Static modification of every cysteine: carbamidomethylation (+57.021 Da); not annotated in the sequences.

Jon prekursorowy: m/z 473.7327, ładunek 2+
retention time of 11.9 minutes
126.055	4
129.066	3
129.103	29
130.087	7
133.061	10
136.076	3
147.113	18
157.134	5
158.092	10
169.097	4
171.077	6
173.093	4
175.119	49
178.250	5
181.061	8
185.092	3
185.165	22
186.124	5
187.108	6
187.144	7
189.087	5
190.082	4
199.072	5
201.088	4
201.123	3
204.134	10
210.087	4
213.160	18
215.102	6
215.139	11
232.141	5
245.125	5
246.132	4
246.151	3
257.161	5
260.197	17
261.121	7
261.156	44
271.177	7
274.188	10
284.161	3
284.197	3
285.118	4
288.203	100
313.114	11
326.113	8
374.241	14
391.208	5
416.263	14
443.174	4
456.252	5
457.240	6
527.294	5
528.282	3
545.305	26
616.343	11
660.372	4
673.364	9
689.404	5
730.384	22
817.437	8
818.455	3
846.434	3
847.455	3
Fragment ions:
175.119 y1
288.203 y2
416.263 y3
545.305 y4
616.343 y5
673.364 y6
730.384 y7
158.092 y1-NH3
271.177 y2-NH3
527.294 y4-H2O
528.282 y4-NH3
199.072 b2-H2O
313.114 b4-H2O
189.087 a2
129.066 internal GA
173.093 internal AE-CO
201.088 internal AE
Proposed peptide: ESGGAEQIR - 99%
Modifications: none
Chemical formula: C37H63N13O16
Calculated mass: 945.4516 Da
Share of listed intensity explained: 44%
Bond coverage: 7 of 8
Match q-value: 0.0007
Protein: DNA topoisomerase I (Moth_0675, Q2RKN9)
Organism: Moorella thermoacetica
Neutral mass: 945.451 Da

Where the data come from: Sample from Moorella thermoacetica ATCC 39073. Sample conditions: strain: ATCC 39073. The digestion used trypsin. MS2 spectra: HCD, acquired on Orbitrap Fusion Lumos.